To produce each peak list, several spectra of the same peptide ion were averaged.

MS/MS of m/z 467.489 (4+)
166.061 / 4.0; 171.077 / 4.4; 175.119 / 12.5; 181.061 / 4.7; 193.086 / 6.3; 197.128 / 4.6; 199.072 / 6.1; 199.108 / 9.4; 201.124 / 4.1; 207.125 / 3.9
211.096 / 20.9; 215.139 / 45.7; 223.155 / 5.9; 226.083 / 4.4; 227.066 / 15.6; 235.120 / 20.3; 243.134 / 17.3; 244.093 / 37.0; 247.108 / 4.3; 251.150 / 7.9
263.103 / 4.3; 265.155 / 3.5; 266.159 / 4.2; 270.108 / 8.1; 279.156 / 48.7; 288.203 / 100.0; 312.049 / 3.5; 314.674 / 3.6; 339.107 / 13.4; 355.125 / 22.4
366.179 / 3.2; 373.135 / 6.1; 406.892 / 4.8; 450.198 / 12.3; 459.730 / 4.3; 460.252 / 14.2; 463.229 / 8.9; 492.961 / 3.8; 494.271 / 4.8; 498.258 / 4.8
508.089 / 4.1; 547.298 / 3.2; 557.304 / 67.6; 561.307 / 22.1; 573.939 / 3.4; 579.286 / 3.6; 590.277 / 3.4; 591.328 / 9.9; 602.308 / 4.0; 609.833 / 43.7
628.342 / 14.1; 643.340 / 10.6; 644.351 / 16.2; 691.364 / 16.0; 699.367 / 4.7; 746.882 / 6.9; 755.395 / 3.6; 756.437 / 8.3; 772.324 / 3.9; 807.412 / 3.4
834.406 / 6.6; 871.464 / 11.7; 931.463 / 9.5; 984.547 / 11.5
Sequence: LEDQYPHLDKAPGDIR
Confidence: 99%
Also possible: -
Intensity explained: 73%
Backbone bonds with an ion: 13 of 15
Protein's organism: Escherichia coli
Residues whose order the peaks leave open: L1-E2, G13-D14
Fragment matches: y1 at 175.119, y2 at 288.203, y4 at 460.252, y5 at 557.304, y5(2+) at 279.156, y6 at 628.342, y6(2+) at 314.674, y7 at 756.437, y8 at 871.464, y9 at 984.547, y10(2+) at 561.307, y11(2+) at 609.833, y11(3+) at 406.892, y12(2+) at 691.364, y13(2+) at 755.395, b2 at 243.134, y13-NH3(2+) at 746.882, a2 at 215.139, precursor-NH3(4+) at 463.229, int. PH-CO at 207.125, int. HL-CO at 223.155, int. PH at 235.120, int. DQ at 244.093, int. HL at 251.150, int. PGD at 270.108, int. EDQ-H2O at 355.125, int. HLD at 366.179, int. EDQ at 373.135, int. HLDK at 494.271, int. PHLDK at 591.328

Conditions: Derived from Escherichia coli. Acquired with HCD fragmentation.